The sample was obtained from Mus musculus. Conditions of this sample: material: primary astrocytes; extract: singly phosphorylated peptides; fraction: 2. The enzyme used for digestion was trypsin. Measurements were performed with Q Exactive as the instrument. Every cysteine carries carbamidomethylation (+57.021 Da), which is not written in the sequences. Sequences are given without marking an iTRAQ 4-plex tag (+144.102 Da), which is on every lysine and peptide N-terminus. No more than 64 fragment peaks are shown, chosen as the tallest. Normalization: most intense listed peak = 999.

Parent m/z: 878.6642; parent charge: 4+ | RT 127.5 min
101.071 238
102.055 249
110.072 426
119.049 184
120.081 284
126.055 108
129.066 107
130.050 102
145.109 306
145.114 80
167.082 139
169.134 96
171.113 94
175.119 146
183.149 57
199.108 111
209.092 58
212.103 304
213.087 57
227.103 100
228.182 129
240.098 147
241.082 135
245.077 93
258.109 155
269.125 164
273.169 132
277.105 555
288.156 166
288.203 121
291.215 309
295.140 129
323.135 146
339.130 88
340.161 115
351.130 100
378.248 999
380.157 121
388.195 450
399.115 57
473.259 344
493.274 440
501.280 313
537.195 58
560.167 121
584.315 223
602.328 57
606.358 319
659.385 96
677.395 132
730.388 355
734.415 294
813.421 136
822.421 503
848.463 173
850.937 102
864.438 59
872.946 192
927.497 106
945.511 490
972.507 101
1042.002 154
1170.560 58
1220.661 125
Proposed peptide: QDITQLEESIRADTPS(ph)GDEQEPNGALDSK 75% / QDITQLEESIRADT(ph)PSGDEQEPNGALDSK 20%
The doubt is over which residue is modified.
Protein: SRSF protein kinase 1 (Srpk1, O70551)
Fragment matches (first sequence):
101.071 238 imm Q
102.055 249 imm E
110.072 426 ?
119.049 184 ?
120.081 284 ?
126.055 108 ?
129.066 107 GA internal
130.050 102 ?
145.109 306 whole tag
145.114 80 ?
167.082 139 ?
169.134 96 ?
171.113 94 TP-CO internal
175.119 146 ?
183.149 57 ?
199.108 111 TP internal
209.092 58 EP-H2O internal
212.103 304 PN internal
213.087 57 ?
227.103 100 EP internal
228.182 129 ?
240.098 147 EQ-H2O internal
241.082 135 ?
245.077 93 DE internal
258.109 155 EQ internal
269.125 164 PNG internal
273.169 132 b1
277.105 555 ?
288.156 166 ?
288.203 121 ?
291.215 309 y1
295.140 129 ?
323.135 146 ?
339.130 88 ?
340.161 115 PNGA internal
351.130 100 ?
378.248 999 y2
380.157 121 ?
388.195 450 b2
399.115 57 ?
473.259 344 y8++
493.274 440 y3
501.280 313 b3
537.195 58 ?
560.167 121 ?
584.315 223 b4-H2O
602.328 57 b4
606.358 319 y4
659.385 96 y5-H2O
677.395 132 y5
730.388 355 b5
734.415 294 y6
813.421 136 b13-H2O++
822.421 503 b13++
848.463 173 y7
850.937 102 ?
864.438 59 b14-NH3++
872.946 192 b14++
927.497 106 y8-H2O
945.511 490 y8
972.507 101 b7
1042.002 154 b18-H3PO4++
1170.560 58 ?
1220.661 125 ?